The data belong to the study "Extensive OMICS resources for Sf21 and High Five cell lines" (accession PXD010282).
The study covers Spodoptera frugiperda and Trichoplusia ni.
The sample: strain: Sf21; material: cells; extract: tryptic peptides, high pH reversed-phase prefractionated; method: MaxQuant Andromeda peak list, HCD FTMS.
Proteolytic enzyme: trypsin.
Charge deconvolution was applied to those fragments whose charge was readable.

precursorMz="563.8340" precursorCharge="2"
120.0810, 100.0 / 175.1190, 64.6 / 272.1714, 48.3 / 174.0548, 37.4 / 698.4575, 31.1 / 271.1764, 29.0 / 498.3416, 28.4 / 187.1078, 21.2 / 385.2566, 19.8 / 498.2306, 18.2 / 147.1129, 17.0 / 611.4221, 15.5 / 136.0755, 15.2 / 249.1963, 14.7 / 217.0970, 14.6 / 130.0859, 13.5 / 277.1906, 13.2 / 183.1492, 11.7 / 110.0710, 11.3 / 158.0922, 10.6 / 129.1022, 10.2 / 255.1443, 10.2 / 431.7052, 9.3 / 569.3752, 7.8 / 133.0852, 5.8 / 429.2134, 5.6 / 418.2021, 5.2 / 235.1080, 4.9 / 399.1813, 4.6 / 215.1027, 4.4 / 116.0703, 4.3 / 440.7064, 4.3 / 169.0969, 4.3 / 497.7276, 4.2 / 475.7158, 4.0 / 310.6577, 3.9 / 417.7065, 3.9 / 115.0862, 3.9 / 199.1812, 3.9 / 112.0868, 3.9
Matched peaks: {"120.08": "immonium F", "175.12": "y1", "272.17": "y2", "698.46": "y6", "498.34": "y4", "385.26": "y3", "498.23": "b5-H2O", "611.42": "y5", "217.10": "FS-H2O internal", "158.09": "y1-NH3", "255.14": "y2-NH3", "429.21": "b4", "235.11": "FS internal", "112.09": "immonium R-NH3"}
Candidate: [Gln->pyro-Glu]-QGLFSILLPR
Confidence: 99%
Mods: cyclisation to pyroglutamate on the N-terminus | Chemical formula: C54H87N13O13 | Theoretical neutral mass: 1125.6546 Da | Bond coverage: 6 of 9 | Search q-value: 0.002